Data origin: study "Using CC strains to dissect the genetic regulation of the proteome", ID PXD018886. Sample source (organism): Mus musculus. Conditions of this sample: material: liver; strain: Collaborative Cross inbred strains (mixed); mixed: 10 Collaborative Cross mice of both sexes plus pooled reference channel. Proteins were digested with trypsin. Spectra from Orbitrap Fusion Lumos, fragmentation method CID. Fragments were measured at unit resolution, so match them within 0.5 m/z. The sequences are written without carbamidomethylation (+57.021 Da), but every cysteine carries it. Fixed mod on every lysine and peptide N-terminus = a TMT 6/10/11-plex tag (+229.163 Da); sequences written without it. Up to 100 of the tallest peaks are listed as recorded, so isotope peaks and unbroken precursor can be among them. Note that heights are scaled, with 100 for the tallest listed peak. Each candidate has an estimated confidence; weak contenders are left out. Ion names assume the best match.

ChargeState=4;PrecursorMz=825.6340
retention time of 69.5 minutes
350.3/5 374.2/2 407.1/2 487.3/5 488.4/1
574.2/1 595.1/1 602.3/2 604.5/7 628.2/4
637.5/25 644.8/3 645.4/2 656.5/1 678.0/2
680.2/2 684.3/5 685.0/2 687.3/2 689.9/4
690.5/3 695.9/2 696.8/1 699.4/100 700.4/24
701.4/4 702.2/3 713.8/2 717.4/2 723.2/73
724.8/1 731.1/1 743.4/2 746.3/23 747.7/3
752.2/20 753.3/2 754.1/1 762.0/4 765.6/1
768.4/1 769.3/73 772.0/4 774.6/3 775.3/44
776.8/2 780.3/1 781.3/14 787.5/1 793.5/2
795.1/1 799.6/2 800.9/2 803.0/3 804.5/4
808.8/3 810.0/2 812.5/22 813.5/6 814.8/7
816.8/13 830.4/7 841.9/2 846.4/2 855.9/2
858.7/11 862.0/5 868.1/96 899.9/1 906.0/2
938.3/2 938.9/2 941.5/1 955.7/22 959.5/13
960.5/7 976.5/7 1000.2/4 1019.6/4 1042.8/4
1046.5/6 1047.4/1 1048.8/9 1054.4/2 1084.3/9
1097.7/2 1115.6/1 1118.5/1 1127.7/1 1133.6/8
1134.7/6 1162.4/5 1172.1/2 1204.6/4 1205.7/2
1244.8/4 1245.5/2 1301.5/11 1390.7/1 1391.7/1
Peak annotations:
m/z 350.3: y6^2
m/z 374.2: y3
m/z 487.3: y4
m/z 488.4: y4+i
m/z 637.5: b15^3
m/z 644.8: b10^2
m/z 699.4: y6
m/z 700.4: y6+i
m/z 723.2: b17^3
m/z 752.2: b18^3
m/z 762.0: b12^2
m/z 775.3: b19-H2O^3
m/z 781.3: b19^3
m/z 812.5: y7
m/z 813.5: y7+i
m/z 816.8: y21^3
m/z 868.1: b21^3
m/z 955.7: b15^2
m/z 959.5: y8
m/z 960.5: y8+i
m/z 1046.5: y9
m/z 1047.4: y9+i
m/z 1048.8: b16^2
m/z 1084.3: b17^2
m/z 1133.6: y10
m/z 1134.7: y10+i
m/z 1204.6: y11
m/z 1205.7: y11+i
m/z 1244.8: b20^2
m/z 1301.5: b21^2
Potential peptides:
1. GAMM[Oxidation]GCSNPHPHCQVWASSFLPDIAQR [55%]
2. GAM[Oxidation]MGCSNPHPHCQVWASSFLPDIAQR [45%]
Too few site-determining ions to place the modification firmly.
Protein: Galactose-1-phosphate uridylyltransferase (Galt, Q03249)
Location: 175-201